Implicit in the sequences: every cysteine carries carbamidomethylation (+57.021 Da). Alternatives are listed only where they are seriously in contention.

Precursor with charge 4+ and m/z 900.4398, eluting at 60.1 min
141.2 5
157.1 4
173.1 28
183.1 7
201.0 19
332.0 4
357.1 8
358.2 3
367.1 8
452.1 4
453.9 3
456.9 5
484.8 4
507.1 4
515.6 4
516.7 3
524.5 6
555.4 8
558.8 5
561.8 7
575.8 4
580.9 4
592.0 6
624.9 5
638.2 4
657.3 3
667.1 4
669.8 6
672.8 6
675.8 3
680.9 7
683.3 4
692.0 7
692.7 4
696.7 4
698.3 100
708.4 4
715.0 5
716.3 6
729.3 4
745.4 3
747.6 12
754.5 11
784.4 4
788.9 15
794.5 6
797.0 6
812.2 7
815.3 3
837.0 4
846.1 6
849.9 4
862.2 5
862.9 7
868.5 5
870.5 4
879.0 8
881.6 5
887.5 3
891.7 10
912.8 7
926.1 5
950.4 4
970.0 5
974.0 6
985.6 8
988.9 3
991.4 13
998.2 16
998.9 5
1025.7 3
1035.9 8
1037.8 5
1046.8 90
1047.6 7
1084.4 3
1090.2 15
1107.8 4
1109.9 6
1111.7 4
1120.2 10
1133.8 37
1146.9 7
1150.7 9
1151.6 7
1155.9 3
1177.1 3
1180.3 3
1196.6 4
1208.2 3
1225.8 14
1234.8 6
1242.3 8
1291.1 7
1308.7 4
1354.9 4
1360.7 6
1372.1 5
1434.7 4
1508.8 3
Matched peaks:
  357.1 y(3) +PLK
  1107.8 y(10)
  926.1 y(18)^2
  998.2 y(20)^2 +GS
  1046.8 y(21)^2 +P
  698.3 y(21)^3
  1120.2 y(22)^2 +F
  1354.9 y(26)^2
  1035.9 y(30)^3
  1090.2 y(31)^3 +Y
  1133.8 y(32)^3 +M
  201.0 b(2) +TV
  891.7 b(8)
  1150.7 b(10) +QM
  1360.7 b(12) +PL
  173.1 a(2)
  991.4 a(9)
  754.5 y(7) or b(7)
  1151.6 b(10) isotope
Potential peptides:
#1 TVMYASTHQMPLFPGSGATGERGDHDTIVNAPLK - 99%
Chemical formula: C156H244N44O50S2; Calculated monoisotopic mass: 3597.7344 Da; Error: -1.2 ppm; Matched intensity: 49%; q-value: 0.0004; Precursor neutral mass: 3597.730 Da; Stretches of unproven order: T1-V2, A5-H8, Q9-M10, P11-L12, G15-S16, G17-D24, H25-A31, P32-K34

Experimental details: The sample was prepared from Methylorubrum extorquens PA1. Conditions of this sample: strain: PA1; material: bacterial cells. Protein digestion was performed with trypsin. Instrument: Orbitrap Fusion; fragmentation: HCD. Fragment m/z values are accurate only to about 0.5.